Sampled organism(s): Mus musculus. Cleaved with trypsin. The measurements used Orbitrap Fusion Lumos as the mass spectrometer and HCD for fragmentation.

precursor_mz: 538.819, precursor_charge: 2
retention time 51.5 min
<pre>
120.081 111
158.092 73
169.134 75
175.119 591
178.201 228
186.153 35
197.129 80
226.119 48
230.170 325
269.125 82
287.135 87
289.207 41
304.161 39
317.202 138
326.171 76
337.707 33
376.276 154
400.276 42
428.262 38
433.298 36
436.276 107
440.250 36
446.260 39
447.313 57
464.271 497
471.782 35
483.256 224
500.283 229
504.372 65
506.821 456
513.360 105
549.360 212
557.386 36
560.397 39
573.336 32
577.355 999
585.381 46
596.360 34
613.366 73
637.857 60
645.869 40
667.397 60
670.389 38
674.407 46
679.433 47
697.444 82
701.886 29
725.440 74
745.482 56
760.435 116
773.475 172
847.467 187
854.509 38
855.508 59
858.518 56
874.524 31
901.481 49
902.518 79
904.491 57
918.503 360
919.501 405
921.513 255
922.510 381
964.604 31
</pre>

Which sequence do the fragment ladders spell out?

Precursor m/z 538.819 at 2+ works out to 1075.623 Da neutral mass.

y fragments, read from the C-terminus, starting with one water and one proton (19.018):
y1 175.119: +156.101 = R
y2 304.161: +129.042 = E
y4 500.283: +196.122 = a gap (could be P + V, in either order)
y5 613.366: +113.083 = L/I
y6 760.435: +147.069 = F
Mass difference, last y ion to MH+: 316.20 = S with the terminal +229.16

Series: b; read from: N-terminus; start: a proton (1.007):
b1 317.202: +316.195 = S with the terminal +229.16
b2 464.271: +147.069 = F
b3 577.355: +113.084 = L/I
b4 674.407: +97.052 = P
b5 773.475: +99.068 = V
b6 902.518: +129.043 = E
Delta (MH+ - H2O - last b): 156.10 = R

Peptide match [TMT6plex]-SFIPVER; calc. mass 1075.623 Da. The ladders do not distinguish L from I.

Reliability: confident
Peak assignments: imm F = 120.081, y1-NH3 = 158.092, int PV-CO = 169.134, y1 = 175.119, int PV = 197.129, whole tag = 230.170, y2-NH3 = 287.135, a1 = 289.207, y2 = 304.161, b1 = 317.202, int PVE = 326.171, a2 = 436.276, b2-H2O = 446.260, b2 = 464.271, y4-NH3 = 483.256, y4 = 500.283, a3 = 549.360, b3 = 577.355, y5 = 613.366, b4 = 674.407, a5 = 745.482, y6 = 760.435, b5 = 773.475, a6 = 874.524, b6 = 902.518